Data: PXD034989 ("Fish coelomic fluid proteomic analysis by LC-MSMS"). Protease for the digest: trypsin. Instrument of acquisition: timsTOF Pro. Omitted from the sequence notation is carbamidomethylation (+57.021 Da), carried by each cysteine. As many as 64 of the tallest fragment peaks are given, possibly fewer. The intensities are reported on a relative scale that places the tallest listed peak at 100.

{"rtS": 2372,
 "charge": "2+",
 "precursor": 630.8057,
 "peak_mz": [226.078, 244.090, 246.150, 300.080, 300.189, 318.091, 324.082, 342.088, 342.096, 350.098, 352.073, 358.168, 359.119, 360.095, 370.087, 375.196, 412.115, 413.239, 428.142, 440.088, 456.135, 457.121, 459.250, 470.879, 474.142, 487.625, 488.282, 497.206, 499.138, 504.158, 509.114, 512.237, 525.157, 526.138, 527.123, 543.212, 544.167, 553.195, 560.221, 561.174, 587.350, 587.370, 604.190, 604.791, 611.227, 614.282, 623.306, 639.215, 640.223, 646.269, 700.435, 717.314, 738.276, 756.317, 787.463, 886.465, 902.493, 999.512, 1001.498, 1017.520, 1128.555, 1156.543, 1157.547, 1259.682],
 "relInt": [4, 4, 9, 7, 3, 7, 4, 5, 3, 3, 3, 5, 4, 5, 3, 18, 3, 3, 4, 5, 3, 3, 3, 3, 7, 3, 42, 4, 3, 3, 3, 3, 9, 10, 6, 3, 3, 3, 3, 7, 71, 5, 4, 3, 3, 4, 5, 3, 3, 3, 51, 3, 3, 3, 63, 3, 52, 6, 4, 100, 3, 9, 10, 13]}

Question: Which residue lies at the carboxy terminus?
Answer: R (arginine).

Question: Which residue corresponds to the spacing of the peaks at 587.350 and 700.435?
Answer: A residue mass of 113.084, that of leucine or isoleucine (L/I), matches the observed gap of 113.085.

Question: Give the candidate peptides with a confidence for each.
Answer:
1) NEDDSLVLEAR [very strong]

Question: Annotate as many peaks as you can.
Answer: 226.078 (b2-H2O), 244.090 (b2), 300.080 (internal DDS-H2O), 300.189 (internal SLV), 318.091 (internal DDS), 342.096 (b3-NH3), 358.168 (y3-NH3), 359.119 (b3), 375.196 (y3), 413.239 (internal VLEA), 456.135 (b4-H2O), 457.121 (b4-NH3), 474.142 (b4), 488.282 (y4), 561.174 (b5), 587.350 (y5), 700.435 (y6), 787.463 (y7), 902.493 (y8), 999.512 (y9-H2O), 1017.520 (y9), 1128.555 (y10-H2O)